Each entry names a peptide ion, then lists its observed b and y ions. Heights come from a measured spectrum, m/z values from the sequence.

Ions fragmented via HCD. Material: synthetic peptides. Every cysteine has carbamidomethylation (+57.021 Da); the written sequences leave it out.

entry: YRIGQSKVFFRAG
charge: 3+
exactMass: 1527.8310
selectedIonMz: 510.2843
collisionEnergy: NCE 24
mz: [320.172,348.695,412.742,417.235,450.246,456.259,466.769,490.277,540.303,597.314,605.341,618.336,696.383,705.368,833.463]
intensity: [3.7,9.3,6.8,27.7,27.6,6.4,79.2,5.1,9.3,100.0,4.7,24.2,76.4,30.8,23.2]
ann: ["b2","y6++","y7++","b7++","y4","y8++","b8++","b4","b9++","y5","y11++","b5","y6","b6","b7"]

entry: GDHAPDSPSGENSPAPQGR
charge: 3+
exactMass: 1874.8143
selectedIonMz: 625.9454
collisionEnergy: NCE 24
mz: [229.130,232.140,310.115,313.174,356.690,360.199,381.152,389.162,413.712,432.678,457.252,461.188,506.744,525.710,528.289,582.731,593.231,598.786,625.342,674.774,680.263,710.292,712.374,826.417,851.359,864.348,921.370,1012.481,1050.412,1099.513,1164.455,1251.487,1419.577]
intensity: [9.9,4.8,3.0,30.6,8.8,1.1,10.1,3.4,3.1,2.7,20.8,4.2,1.9,13.5,5.1,11.7,2.0,4.9,100.0,1.8,7.9,3.0,13.8,10.0,1.6,5.1,3.2,1.7,9.6,1.4,3.3,7.1,2.2]
ann: ["y4++","y2","b3","y6++","y7++","y3","b4","b8++","y8++","b9++","y4","b10++","y10++","b11++","y5","b12++","b6","y12++","y6","b14++","b7","b15++","y7","y8","b18++","b9","b10","y10","b11","y11","b12","b13","b15"]

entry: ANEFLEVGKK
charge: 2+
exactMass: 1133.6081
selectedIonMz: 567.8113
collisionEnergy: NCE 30
mz: [147.113,186.087,275.208,315.130,332.229,410.750,431.298,462.198,475.271,532.293,560.340,575.282,673.424,704.325,820.493,949.535,1063.578]
intensity: [17.0,77.0,5.8,46.4,33.9,2.0,32.1,9.0,10.8,28.8,44.9,2.1,86.4,3.8,100.0,74.6,5.6]
ann: ["y1","b2","y2","b3","y3","y7++","y4","b4","y8++","y9++","y5","b5","y6","b6","y7","y8","y9"]

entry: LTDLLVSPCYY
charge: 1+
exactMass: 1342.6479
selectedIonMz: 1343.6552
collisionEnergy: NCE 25
mz: [182.081,215.139,330.166,443.250,505.175,556.334,602.228,655.403,689.260,742.435,788.328,839.487,901.412,999.518,1014.496,1129.523,1162.581]
intensity: [0.2,0.5,5.7,16.0,7.8,17.0,100.0,16.5,71.3,17.4,6.7,1.8,3.3,2.5,1.2,0.3,4.9]
ann: ["y1","b2","b3","b4","y3","b5","y4","b6","y5","b7","y6","b8","y7","b9","y8","y9","b10"]

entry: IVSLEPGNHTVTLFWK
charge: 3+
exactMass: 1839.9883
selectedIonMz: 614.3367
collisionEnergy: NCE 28
mz: [147.113,213.160,300.192,333.192,480.261,593.345,601.819,650.346,694.392,714.867,771.409,793.461,814.925,864.459,894.508,1031.567,1299.684]
intensity: [6.3,28.2,4.9,13.6,6.0,1.3,2.2,100.0,4.8,9.9,6.4,2.1,88.9,12.2,4.9,1.2,13.5]
ann: ["y1","b2","b3","y2","y3","y4","y10++","y11++","y5","y12++","y13++","y6","y14++","y15++","y7","y8","y11"]

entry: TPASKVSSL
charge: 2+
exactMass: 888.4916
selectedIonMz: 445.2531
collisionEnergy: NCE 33
mz: [132.102,199.108,219.134,270.145,306.166,357.177,379.706,394.729,405.234,485.272,533.329,584.340,620.361,671.372,691.398,758.404,788.451]
intensity: [12.0,16.7,13.9,4.5,2.2,1.7,1.6,100.0,2.3,2.3,7.3,3.0,32.0,2.5,50.1,1.6,9.3]
ann: ["y1","b2","y2","b3","y3","b4","b8++","y8++","y4","b5","y5","b6","y6","b7","y7","b8","y8"]

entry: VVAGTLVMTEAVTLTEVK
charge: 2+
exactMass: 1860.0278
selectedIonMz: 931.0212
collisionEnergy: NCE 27
mz: [147.113,199.144,428.250,476.271,541.334,589.356,640.403,690.403,860.509,989.551,1090.599,1221.640,1320.708,1433.792,1534.840]
intensity: [5.5,20.8,9.7,10.4,32.2,6.8,8.6,12.2,20.2,21.9,46.9,100.0,73.9,22.8,8.1]
ann: ["y1","b2","b5","y4","b6","y5","b7","y6","y8","y9","y10","y11","y12","y13","y14"]

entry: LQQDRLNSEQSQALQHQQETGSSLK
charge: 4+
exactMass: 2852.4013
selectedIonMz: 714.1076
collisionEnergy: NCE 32
mz: [147.113,242.150,260.197,347.229,491.282,557.778,592.330,606.802,621.807,641.337,650.318,678.349,713.868,721.373,738.365,754.421,777.897,790.398,821.413,828.741,849.431,865.411,868.464,871.427,885.442,903.106,914.113,955.496,977.490,993.480,1050.501,1084.538,1114.549,1242.607,1299.629]
intensity: [19.6,35.8,5.9,4.2,7.0,22.3,13.3,7.2,7.3,5.3,11.9,14.9,100.0,6.1,7.2,6.3,7.8,6.0,45.0,12.9,16.4,12.7,16.4,79.5,12.8,14.4,12.7,7.0,16.5,5.5,7.9,18.9,24.0,8.3,4.1]
ann: ["y1","b2","y2","y3","y5","y10++","y6","b10++","y11++","b5","b11++","y12++","y13++","y7","y20+++","b6","y14++","y21+++","y15++","y22+++","y8","b23+++","b7","y23+++","y16++","b24+++","y24+++","b8","y9","y18++","y19++","b9","y10","y11","b11"]

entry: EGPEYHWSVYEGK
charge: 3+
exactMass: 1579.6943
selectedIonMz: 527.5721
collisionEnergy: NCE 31
mz: [147.113,187.071,204.134,248.624,284.124,298.158,333.177,341.674,357.148,413.167,434.714,496.240,503.243,584.775,595.309,624.770,649.296,682.341,697.822,713.289,726.333,868.420,1005.479,1085.469,1168.542,1248.532,1297.585]
intensity: [16.9,6.1,100.0,6.9,1.7,2.5,27.4,0.4,9.9,2.4,6.2,75.6,75.8,58.7,29.2,2.0,29.5,56.1,24.1,3.8,10.2,49.9,6.4,0.5,2.6,1.4,0.8]
ann: ["y1","b2","y2","y4++","b3","y5++","y3","y6++","b6++","b4","y7++","y4","y8++","y9++","y5","b10++","y10++","y6","y11++","b6","y12++","y7","y8","b9","y9","b10","y10"]

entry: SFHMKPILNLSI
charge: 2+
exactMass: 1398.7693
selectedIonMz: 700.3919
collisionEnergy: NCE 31
mz: [110.071,132.102,219.134,235.108,332.218,372.167,421.223,477.765,503.207,534.787,583.342,591.329,631.302,634.845,769.482,841.439,897.577,954.523,1028.617,1068.566,1165.676,1181.650,1268.682]
intensity: [35.7,15.2,70.3,7.4,9.1,100.0,6.5,29.9,49.6,43.2,23.4,44.4,34.4,20.7,9.2,34.8,17.9,49.3,13.5,48.5,8.1,18.5,5.3]
ann: ["H immonium","y1","y2","b2","y3","b3","b7++","b8++","b4","b9++","y10++","b10++","b5","b11++","y7","b7","y8","b8","y9","b9","y10","b10","b11"]